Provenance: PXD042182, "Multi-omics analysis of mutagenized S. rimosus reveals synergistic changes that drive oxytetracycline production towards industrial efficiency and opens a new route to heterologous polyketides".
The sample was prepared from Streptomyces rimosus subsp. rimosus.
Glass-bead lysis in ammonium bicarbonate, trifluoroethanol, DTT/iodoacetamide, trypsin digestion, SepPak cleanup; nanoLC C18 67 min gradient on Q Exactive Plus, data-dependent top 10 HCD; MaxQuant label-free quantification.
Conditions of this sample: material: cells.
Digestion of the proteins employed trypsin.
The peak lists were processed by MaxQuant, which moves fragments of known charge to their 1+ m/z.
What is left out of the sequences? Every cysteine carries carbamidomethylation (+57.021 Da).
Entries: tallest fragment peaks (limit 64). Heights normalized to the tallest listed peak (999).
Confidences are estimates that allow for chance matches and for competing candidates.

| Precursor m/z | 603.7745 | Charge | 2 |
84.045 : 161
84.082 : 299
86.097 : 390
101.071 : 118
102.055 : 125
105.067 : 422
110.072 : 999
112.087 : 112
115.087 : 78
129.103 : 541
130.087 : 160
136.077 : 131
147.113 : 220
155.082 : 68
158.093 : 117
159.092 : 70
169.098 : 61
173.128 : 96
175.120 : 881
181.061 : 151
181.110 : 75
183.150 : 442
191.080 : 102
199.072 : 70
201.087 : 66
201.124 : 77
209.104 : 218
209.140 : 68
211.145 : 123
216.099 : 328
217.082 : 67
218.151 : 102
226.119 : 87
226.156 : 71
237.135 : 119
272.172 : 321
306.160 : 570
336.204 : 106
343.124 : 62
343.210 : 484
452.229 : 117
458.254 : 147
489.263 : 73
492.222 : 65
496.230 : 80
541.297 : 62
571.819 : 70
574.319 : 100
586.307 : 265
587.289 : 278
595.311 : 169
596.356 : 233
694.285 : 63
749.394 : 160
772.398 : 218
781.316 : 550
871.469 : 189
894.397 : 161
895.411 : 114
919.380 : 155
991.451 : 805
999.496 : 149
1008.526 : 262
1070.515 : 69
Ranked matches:
1. SQPLSSDADMR: secure
Chemical formula: C47H79N15O20S
Explained intensity: 34%
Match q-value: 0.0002
Protein: 2,5-diamino-6-ribosylamino-4(3H)-pyrimidinone 5'-phosphate reductase (ribD1, A0ABY3YX52)
Order not shown by the fragments: S1-Q2, S6-D7, A8-D9
Explained peaks:
84.045 : 161 <immonium Q-NH3>
84.082 : 299 <?>
86.097 : 390 <immonium L/I>
101.071 : 118 <immonium Q>
102.055 : 125 <?>
105.067 : 422 <?>
110.072 : 999 <?>
112.087 : 112 <immonium R-NH3>
115.087 : 78 <?>
129.103 : 541 <?>
130.087 : 160 <?>
136.077 : 131 <?>
147.113 : 220 <?>
155.082 : 68 <?>
158.093 : 117 <y1-NH3>
159.092 : 70 <?>
169.098 : 61 <?>
173.128 : 96 <?>
175.120 : 881 <y1>
181.061 : 151 <?>
181.110 : 75 <?>
183.150 : 442 <?>
191.080 : 102 <?>
199.072 : 70 <b2-NH3>
201.087 : 66 <?>
201.124 : 77 <?>
209.104 : 218 <?>
209.140 : 68 <?>
211.145 : 123 <?>
216.099 : 328 <b2>
217.082 : 67 <?>
218.151 : 102 <?>
226.119 : 87 <?>
226.156 : 71 <?>
237.135 : 119 <?>
272.172 : 321 <?>
306.160 : 570 <y2>
336.204 : 106 <?>
343.124 : 62 <?>
343.210 : 484 <?>
452.229 : 117 <?>
458.254 : 147 <?>
489.263 : 73 <?>
492.222 : 65 <y4>
496.230 : 80 <y9++>
541.297 : 62 <?>
571.819 : 70 <?>
574.319 : 100 <?>
586.307 : 265 <?>
587.289 : 278 <?>
595.311 : 169 <?>
596.356 : 233 <?>
694.285 : 63 <y6>
749.394 : 160 <?>
772.398 : 218 <?>
781.316 : 550 <y7>
871.469 : 189 <?>
894.397 : 161 <y8>
895.411 : 114 <?>
919.380 : 155 <?>
991.451 : 805 <y9>
999.496 : 149 <?>
1008.526 : 262 <?>
1070.515 : 69 <?>